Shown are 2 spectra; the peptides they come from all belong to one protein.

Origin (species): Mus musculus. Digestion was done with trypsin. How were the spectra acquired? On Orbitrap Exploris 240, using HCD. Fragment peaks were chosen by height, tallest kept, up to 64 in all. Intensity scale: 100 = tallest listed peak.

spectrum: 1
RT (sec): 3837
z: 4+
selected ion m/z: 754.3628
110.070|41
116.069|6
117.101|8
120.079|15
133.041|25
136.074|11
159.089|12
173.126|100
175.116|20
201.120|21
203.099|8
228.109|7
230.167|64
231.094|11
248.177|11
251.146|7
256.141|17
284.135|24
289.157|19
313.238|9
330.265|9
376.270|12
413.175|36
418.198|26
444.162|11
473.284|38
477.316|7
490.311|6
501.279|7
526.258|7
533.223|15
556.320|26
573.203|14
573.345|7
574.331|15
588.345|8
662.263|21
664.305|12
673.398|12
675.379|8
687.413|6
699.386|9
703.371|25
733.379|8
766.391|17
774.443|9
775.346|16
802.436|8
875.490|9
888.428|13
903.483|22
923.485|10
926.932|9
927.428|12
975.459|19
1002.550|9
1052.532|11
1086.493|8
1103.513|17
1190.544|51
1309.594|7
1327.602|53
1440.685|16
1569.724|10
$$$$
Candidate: SIDK[TMT6plex]TEVC[Carbamidomethyl]PWEIHSQSLLEDENR - very strong, 99%
Matched peaks: 110.070: immonium H | 133.041: immonium C(cam) | 159.089: immonium W | 173.126: a2 | 175.116: y1 | 201.120: b2 | 203.099: TE-28 internal | 230.167: tag ion | 231.094: TE internal | 251.146: IH internal | 256.141: PW-28 internal | 284.135: PW internal | 289.157: y2 | 413.175: PWE internal | 418.198: y3 | 444.162: C[Carbamidomethyl]PW internal | 473.284: DK[TMT6plex] internal | 526.258: PWEI internal | 533.223: y4 | 556.320: DK[TMT6plex]T-18 internal | 573.203: C[Carbamidomethyl]PWE internal | 574.331: DK[TMT6plex]T internal | 588.345: K[TMT6plex]TE internal | 662.263: y5 | 664.305: y11^2+ | 673.398: b4 | 687.413: IDK[TMT6plex]T internal | 703.371: DK[TMT6plex]TE internal | 774.443: b5 | 775.346: y6 | 875.490: a6 | 888.428: y7 | 903.483: b6 | 926.932: y15^2+ | 927.428: y15^2+ isotope | 975.459: y8 | 1002.550: b7 | 1086.493: y9-17 | 1103.513: y9 | 1190.544: y10 | 1309.594: y11-18 | 1327.602: y11 | 1440.685: y12 | 1569.724: y13

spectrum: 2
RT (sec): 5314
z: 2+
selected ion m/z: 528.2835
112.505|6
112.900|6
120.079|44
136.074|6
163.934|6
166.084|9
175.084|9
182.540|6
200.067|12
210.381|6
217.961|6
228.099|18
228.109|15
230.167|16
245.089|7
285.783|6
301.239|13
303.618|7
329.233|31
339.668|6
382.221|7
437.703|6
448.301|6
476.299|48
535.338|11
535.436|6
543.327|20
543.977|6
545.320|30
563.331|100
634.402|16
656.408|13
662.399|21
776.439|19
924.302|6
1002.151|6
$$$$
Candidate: [TMT6plex]-VFSVNNF - very strong, 99%
Matched peaks: 120.079: immonium F | 166.084: y1 | 230.167: tag ion | 301.239: a1 | 329.233: b1 | 448.301: a2 | 476.299: b2 | 535.338: a3 | 545.320: b3-18 | 563.331: b3 | 634.402: a4 | 662.399: b4 | 776.439: b5

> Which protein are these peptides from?
Metabotropic glycine receptor (Gpr158, Q8C419).

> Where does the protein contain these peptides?
VFSVNNF (363-369), SIDKTEVCPWEIHSQSLLEDENR (1059-1081).

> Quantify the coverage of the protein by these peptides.
The coverage comes to 30 of 1200 residues, or 2%.